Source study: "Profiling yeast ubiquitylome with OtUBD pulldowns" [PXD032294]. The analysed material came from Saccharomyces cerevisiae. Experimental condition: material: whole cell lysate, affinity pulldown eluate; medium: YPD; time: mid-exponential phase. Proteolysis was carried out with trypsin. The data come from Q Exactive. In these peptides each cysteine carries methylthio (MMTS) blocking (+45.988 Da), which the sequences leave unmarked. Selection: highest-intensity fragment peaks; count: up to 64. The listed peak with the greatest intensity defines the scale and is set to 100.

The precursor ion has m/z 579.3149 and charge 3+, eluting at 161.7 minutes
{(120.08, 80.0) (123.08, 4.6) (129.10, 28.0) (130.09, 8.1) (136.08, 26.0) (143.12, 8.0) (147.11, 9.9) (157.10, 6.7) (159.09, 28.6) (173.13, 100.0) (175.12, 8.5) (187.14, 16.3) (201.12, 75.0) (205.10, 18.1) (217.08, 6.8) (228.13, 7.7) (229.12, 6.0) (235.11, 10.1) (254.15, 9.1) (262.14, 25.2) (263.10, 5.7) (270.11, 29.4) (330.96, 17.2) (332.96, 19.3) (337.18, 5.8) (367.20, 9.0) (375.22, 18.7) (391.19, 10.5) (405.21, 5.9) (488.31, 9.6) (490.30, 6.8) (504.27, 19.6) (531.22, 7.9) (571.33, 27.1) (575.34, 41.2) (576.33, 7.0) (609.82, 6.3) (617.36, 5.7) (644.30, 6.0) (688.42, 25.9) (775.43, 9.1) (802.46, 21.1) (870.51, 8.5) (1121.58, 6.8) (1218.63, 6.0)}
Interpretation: TVFGLPGDFNLSLLDK
Confidence: firm
Also possible: none
Modified residues: none | Formula: C81H126N18O24 | Mass error: +2.1 ppm | Matched intensity: 68% | Peptide ends: one end was not made by the enzyme
Fragment matches: 120.08 is imm F; 129.10 is y1-H2O; 130.09 is y1-NH3; 147.11 is y1; 173.13 is a2; 201.12 is b2; 205.10 is internal FG; 228.13 is internal NL; 229.12 is internal LD; 235.11 is internal DF-CO; 262.14 is y2; 263.10 is internal DF; 270.11 is internal PGD; 375.22 is y3; 405.21 is b4; 488.31 is y4; 531.22 is internal PGDFN; 575.34 is y5; 609.82 is y11^2; 644.30 is internal PGDFNL; 688.42 is y6; 802.46 is y7; 1121.58 is y10; 1218.63 is y11